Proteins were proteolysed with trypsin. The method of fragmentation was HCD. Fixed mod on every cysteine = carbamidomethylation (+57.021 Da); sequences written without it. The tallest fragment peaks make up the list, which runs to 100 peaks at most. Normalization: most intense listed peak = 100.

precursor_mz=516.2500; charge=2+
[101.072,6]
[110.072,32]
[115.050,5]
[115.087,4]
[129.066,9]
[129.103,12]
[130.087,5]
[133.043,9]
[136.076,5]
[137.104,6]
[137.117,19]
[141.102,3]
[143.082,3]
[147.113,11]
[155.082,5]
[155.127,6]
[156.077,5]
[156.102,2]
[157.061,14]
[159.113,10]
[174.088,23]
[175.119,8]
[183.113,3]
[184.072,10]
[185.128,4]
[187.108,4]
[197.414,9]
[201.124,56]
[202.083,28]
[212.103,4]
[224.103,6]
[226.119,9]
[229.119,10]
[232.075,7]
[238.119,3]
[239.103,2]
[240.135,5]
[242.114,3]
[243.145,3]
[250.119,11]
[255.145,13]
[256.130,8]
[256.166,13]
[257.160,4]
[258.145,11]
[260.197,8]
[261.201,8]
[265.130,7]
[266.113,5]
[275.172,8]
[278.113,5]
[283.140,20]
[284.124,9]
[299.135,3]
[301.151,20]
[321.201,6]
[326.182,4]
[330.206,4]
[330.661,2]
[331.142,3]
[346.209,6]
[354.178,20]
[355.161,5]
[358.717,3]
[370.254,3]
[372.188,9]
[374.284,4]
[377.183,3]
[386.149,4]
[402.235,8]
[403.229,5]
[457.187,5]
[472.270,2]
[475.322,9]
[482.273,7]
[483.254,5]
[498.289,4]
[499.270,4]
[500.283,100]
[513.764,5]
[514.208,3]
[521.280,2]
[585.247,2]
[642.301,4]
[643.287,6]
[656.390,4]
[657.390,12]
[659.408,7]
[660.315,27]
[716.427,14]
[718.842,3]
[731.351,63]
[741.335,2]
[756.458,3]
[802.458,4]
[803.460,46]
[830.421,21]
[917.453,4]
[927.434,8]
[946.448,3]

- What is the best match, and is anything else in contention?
  1) NSVACPGAQK	very strong, 99%

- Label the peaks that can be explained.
  101.072,Q immonium
129.066,int GA
129.103,y1-18
130.087,y1-17
133.043,C(cam) immonium
147.113,y1
155.082,int PG
159.113,int SV-28
174.088,a2
184.072,b2-18
187.108,int SV
202.083,b2
226.119,int PGA
232.075,int AC
257.160,y2-18
258.145,y2-17
275.172,y2
283.140,b3-18
284.124,b3-17
301.151,b3
330.661,y6^2
331.142,int VAC
346.209,y3
354.178,b4-18
355.161,b4-17
372.188,b4
386.149,int ACPG
403.229,y4
483.254,y5-17
500.283,y5
514.208,b5-18
643.287,y6-17
660.315,y6
731.351,y7
830.421,y8
917.453,y9

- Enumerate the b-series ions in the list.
  b2, b3 and b4.

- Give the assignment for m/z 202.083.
  m/z 202.083 is labelled b2, which refers to the first 2 residues (NS), charge 1+.